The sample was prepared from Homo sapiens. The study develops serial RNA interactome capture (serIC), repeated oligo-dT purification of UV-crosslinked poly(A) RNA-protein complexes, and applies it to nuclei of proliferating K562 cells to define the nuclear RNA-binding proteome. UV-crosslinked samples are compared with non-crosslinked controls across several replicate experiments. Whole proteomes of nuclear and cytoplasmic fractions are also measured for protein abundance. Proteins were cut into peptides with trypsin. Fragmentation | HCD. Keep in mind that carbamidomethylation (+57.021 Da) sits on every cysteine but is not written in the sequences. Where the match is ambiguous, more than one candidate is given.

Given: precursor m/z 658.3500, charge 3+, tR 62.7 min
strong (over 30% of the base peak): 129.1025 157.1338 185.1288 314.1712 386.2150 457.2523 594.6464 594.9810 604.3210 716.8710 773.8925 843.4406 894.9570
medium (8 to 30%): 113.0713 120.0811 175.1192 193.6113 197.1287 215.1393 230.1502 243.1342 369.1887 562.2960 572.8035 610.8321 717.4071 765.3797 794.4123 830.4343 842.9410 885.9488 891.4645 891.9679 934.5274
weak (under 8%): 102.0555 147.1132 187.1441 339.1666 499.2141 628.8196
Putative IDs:
#1 AIEINPDSAQPYKWRGK [high, 90%]
Chemical formula: C89H137N25O26; Error: +5.8 ppm; Residues the ladder does not order: A1-I2, P6-D7, S8-Q10, P11-G16
Peaks accounted for:
| m/z | ion |
|---|---|
| 102.0555 | immonium E |
| 129.1025 | y(1)-H2O |
| 147.1132 | y(1) |
| 157.1338 | a(2) |
| 185.1288 | b(2) |
| 215.1393 | int IE-CO |
| 243.1342 | int IE |
| 314.1712 | b(3) |
| 499.2141 | int PDSAQ |
| 610.8321 | y(10)(2+) |
| 716.8710 | y(12)(2+) |
| 765.3797 | y(13)-NH3(2+) |
| 773.8925 | y(13)(2+) |
| 830.4343 | y(14)(2+) |
| 885.9488 | y(15)-H2O(2+) |
| 894.9570 | y(15)(2+) |
| 934.5274 | y(7) |